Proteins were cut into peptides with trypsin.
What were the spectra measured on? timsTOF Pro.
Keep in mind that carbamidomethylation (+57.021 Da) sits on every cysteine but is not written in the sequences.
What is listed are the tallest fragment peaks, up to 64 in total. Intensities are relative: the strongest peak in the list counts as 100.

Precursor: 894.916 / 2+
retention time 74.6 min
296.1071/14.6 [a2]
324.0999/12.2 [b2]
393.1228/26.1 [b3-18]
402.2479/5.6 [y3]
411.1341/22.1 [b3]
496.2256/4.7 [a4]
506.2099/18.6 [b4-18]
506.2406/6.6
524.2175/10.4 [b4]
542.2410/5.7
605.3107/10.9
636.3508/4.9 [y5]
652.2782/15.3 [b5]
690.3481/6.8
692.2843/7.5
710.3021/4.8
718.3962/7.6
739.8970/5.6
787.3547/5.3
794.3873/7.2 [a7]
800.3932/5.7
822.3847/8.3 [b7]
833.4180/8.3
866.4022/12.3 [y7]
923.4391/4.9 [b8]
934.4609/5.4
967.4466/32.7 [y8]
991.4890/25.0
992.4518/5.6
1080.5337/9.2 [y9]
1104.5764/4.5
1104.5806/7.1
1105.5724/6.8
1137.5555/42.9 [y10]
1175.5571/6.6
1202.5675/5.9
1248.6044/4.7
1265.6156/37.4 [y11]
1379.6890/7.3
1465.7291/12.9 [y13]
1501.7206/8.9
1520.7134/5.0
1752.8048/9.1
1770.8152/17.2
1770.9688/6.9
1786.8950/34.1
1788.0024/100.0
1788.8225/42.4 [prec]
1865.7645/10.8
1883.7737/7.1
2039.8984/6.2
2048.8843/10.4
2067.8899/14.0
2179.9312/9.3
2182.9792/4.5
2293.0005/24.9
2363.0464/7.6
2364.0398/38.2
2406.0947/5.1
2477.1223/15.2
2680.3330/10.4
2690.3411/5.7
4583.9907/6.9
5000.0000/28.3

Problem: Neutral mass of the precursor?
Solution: The expression (m/z − 1.00728) × 2 evaluates to 1787.817 Da.

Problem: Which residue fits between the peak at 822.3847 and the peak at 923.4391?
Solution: The spacing of 101.0544 matches threonine (T), whose residue mass is 101.0477.

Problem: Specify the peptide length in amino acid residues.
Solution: The peptide is 15 residues long.

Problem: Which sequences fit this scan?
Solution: CYSIQGLTDDFSNLR (99%)

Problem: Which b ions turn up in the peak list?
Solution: b2, b3, b4, b5, b7 and b8.

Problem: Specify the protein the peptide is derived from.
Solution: Uncharacterized protein (EDS130_LOCUS43137, A0A815U0H0, Adineta ricciae), residues 48 to 62 (not unique: other genes encoding it, 1).

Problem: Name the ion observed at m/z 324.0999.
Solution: Peak m/z 324.0999 -> b2: the first 2 residues (CY), charge 1+.

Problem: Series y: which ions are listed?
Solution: y3, y5, y7, y8, y9, y10, y11 and y13.